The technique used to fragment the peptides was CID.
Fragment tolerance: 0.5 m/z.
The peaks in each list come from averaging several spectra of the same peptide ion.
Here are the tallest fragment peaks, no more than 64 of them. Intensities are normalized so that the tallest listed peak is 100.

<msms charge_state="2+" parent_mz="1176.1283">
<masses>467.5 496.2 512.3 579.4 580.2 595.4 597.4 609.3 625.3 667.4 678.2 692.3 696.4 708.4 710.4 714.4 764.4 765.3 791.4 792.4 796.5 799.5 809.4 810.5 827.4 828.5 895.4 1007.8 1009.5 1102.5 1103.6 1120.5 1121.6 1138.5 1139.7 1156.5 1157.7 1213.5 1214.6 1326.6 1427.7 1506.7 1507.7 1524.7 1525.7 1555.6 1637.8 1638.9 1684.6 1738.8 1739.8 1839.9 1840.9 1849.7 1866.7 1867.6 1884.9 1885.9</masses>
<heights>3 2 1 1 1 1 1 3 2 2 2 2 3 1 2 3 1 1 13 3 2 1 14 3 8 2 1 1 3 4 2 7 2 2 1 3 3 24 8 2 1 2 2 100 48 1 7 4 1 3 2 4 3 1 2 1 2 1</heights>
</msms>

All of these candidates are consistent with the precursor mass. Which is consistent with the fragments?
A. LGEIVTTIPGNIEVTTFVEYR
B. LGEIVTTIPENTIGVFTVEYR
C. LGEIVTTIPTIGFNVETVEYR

C

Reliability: very high
Assignments:
512.3 b5+
696.4 b7-H2O+
714.4 b7+
796.5 y6+
809.4 b8-H2O+
810.5 b8-H2O+ 13C
827.4 b8+
828.5 b8+ 13C
895.4 y7+
1009.5 y8+
1120.5 b11-H2O+
1156.5 y9+
1213.5 y10+
1214.6 y10+ 13C
1326.6 y11+
1506.7 y13-H2O+
1524.7 y13+
1525.7 y13+ 13C
1637.8 y14+
1638.9 y14+ 13C
1738.8 y15+
1739.8 y15+ 13C
1839.9 y16+
1840.9 y16+ 13C